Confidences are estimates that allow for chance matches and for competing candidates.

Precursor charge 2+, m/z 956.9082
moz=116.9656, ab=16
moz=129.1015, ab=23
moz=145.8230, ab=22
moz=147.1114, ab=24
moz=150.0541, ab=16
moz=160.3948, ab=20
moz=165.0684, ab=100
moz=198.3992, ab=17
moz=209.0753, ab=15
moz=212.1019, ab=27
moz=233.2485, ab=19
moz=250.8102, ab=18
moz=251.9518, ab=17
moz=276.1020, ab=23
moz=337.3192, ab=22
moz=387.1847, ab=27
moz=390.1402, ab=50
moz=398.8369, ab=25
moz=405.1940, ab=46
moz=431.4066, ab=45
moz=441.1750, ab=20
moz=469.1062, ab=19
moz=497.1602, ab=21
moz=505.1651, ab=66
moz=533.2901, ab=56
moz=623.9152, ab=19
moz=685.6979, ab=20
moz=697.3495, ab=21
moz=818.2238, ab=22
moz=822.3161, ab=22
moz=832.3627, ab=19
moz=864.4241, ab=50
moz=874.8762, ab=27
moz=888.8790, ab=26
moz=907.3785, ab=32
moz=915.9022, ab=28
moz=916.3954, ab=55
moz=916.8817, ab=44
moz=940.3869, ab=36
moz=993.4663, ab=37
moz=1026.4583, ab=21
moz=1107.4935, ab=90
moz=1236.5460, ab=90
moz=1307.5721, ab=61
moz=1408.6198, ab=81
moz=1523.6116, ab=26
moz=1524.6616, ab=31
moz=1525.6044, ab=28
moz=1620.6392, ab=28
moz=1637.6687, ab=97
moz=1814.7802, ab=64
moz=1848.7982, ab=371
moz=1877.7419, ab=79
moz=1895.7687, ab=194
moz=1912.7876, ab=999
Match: M(+15.99)QNDTAENETTEKEEK (prob. 99%)
Modified residues: oxidation on M1
Share of listed intensity explained: 52%
Bond coverage: 11 of 15
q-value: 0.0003
Protein's organism: Homo sapiens
Residues whose order the peaks leave open: M1-Q2, T10-E12
Interpreted peaks:
- 129.1015: y1-H2O+
- 147.1114: y1+
- 212.1019: b2-CH4SO+
- 276.1020: b2+
- 387.1847: y3-H2O+
- 390.1402: b3+
- 405.1940: y3+
- 505.1651: b4+
- 533.2901: y4+
- 864.4241: y7+
- 874.8762: y15-NH3++
- 993.4663: y8+
- 1107.4935: y9+
- 1236.5460: y10+
- 1307.5721: y11+
- 1408.6198: y12+
- 1620.6392: b14-NH3+
- 1912.7876: precursor+

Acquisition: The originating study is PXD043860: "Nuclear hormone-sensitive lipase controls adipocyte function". The sample analysed here came from Homo sapiens. The proteins were cleaved with trypsin. Instrument: Q Exactive. Charge deconvolution was applied to those fragments whose charge was readable.